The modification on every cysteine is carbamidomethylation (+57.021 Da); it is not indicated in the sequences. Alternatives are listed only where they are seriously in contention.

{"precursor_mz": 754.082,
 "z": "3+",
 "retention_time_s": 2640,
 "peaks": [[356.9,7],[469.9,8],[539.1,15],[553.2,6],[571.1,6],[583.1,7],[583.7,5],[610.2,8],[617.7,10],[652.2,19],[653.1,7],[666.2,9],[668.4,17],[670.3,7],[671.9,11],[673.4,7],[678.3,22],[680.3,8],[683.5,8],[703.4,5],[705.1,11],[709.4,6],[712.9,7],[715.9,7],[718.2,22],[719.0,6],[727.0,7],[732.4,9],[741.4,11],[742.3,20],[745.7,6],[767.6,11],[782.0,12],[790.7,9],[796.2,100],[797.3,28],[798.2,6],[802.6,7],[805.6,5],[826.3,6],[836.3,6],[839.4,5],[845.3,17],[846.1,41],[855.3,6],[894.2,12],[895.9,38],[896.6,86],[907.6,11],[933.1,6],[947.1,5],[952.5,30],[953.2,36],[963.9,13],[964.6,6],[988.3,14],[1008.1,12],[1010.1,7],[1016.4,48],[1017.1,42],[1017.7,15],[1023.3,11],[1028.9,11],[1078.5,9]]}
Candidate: DLGALTVGVVTRPFTFEGPKR (90%)
Mods: none
Calculated mass: 2259.2376 Da
Cleavages seen: 11 of 20
Protein: Cell division protein FtsZ (ftsZ, A0A2T5IR51)
Residues: 124-144
Measured neutral mass: 2259.224 Da
Stretches of unproven order: D1-L2, P13-R21
Fragment ions: 1078.5: y9; 617.7: y10++; 668.4: y11++; 718.2: y12++; 767.6: y13++; 796.2: y14++; 845.3: y15++; 895.9: y16++; 952.5: y17++; 988.3: y18++; 1016.4: y19++; 678.3: y19+++; 670.3: b7; 964.6: y8-NH3; 705.1: b14-H2O++

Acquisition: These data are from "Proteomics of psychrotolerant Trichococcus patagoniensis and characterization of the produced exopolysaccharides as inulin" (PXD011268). Sample: Trichococcus patagoniensis. The study examines cold adaptation in the psychrotolerant bacterium Trichococcus patagoniensis, which grows best at 30 °C but can grow below 0 °C and produces exopolysaccharide in the cold. Proteomes of cells grown at 0 °C and 30 °C were compared in quadruplicate cultures. Each sample was split into 4 gel slices, and the exopolysaccharide was characterised. enzyme=trypsin. The measurements used LTQ Orbitrap as the mass spectrometer and CID for fragmentation. The fragment scans are low resolution (about ±0.5 m/z).